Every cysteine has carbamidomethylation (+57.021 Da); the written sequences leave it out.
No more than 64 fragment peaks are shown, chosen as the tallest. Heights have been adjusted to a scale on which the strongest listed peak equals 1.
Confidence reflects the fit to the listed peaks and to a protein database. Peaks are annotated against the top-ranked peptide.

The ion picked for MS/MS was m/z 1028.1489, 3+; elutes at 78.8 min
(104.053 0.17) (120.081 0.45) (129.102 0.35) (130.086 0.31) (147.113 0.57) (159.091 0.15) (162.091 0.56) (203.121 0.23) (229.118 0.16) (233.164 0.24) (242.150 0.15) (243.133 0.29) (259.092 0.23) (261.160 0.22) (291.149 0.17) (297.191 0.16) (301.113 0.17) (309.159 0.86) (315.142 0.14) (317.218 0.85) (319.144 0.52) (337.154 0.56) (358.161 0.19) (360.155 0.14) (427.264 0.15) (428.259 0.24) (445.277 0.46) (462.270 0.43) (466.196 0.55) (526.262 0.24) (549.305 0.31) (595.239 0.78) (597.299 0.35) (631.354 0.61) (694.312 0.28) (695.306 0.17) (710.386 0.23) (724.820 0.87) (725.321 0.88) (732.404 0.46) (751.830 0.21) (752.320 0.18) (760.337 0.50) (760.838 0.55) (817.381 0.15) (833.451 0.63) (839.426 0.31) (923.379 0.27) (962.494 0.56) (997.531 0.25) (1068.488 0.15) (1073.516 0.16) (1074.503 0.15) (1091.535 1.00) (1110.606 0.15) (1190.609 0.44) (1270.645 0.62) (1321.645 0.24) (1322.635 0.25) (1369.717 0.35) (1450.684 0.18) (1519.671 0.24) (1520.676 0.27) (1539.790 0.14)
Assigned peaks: 147.113 -> y1 +K, 317.218 -> y3 +GL, 445.277 -> y4 +Q, 631.354 -> y5 +W, 732.404 -> y6 +T, 833.451 -> y7 +T, 962.494 -> y8 +E, 1091.535 -> y9 +E, 1190.609 -> y10 +V, 1321.645 -> y11 +M, 1450.684 -> y12 +E, 337.154 -> b2 +(ac)-FF, 466.196 -> b3 +E, 595.239 -> b4 +E, 694.312 -> b5 +V, 923.379 -> b7 +ND, 724.820 -> b12++, 1519.671 -> b13 +A, 760.337 -> b13++, 129.102 -> y1-H2O, 130.086 -> y1-NH3, 427.264 -> y4-H2O, 1073.516 -> y9-H2O, 1074.503 -> y9-NH3, 319.144 -> b2-H2O, 751.830 -> b13-NH3++, 162.091 -> a1, 309.159 -> a2, 229.118 -> internal EV, 243.133 -> internal LE, 259.092 -> internal EE, 297.191 -> internal PAK, 301.113 -> internal NDA, 358.161 -> internal EEV, 526.262 -> internal PAKND, 597.299 -> internal PAKNDA, 104.053 -> immonium M, 120.081 -> immonium F, 159.091 -> immonium W, 725.321 -> b12++ isotope, 760.838 -> b13++ isotope, 1520.676 -> b13 isotope
Candidates, best first: {"(ac)-FFEEVNDPAKNDALEMVEETTWQGLK": 0.90}
Formula: C137H204N32O47S
Cleavages seen: 18 of 25
Protein: Very long-chain specific acyl-CoA dehydrogenase, mitochondrial (ACADVL, P49748)
Location: 112-137
Stretches of unproven order: F1-F2, N6-D7, P8-D12, G24-L25

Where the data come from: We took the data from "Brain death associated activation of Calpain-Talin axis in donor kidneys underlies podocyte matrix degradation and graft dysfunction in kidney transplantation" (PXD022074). Sample source (organism): Homo sapiens. The sample: run type: fraction series; material: kidney cortex biopsy, pooled; fraction: gel slice 11. Proteolysis: trypsin. The measurements were made on Q Exactive HF.